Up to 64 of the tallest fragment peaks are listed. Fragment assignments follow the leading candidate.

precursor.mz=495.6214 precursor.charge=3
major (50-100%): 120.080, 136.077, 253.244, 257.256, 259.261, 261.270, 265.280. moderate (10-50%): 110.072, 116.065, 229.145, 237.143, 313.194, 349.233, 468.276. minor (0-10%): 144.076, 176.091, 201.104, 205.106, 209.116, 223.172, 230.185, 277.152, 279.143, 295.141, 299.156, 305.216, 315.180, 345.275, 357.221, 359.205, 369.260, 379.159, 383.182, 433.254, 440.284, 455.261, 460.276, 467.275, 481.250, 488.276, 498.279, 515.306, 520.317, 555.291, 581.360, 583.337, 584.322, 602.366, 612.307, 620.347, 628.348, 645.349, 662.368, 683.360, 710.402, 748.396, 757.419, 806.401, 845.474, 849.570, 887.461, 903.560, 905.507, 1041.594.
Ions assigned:
mz,ion
515.306,y4
662.368,y5
468.276,b1
581.360,b2
710.402,b3
498.279,y4-NH3
645.349,y5-NH3
440.284,a1
120.080,imm(F)
136.077,imm(Y)
305.216,intact tag
Top hit: [TMTpro]-YIEIFPSRR
Est. probability: 98%
PTMs: a TMTpro tag on the N-terminus
Formula: C63[13C]7H110N16[15N]2O17
Calculated monoisotopic mass: 1483.8472 Da
Error: -3.2 ppm
Share of listed intensity explained: 26%
Backbone bonds with an ion: 5 of 8
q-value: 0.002
Stretches of unproven order: P6-R9

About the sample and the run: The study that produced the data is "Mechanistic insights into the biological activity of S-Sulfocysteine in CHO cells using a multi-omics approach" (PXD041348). Sample source (organism): Cricetulus griseus. Conditions of this sample: run type: fraction series; strain: CHO-K1 GS; material: cells; extract: tryptic peptides, high pH reversed-phase fraction; fraction: fraction 4. Digestion: trypsin. Data were collected on timsTOF Pro.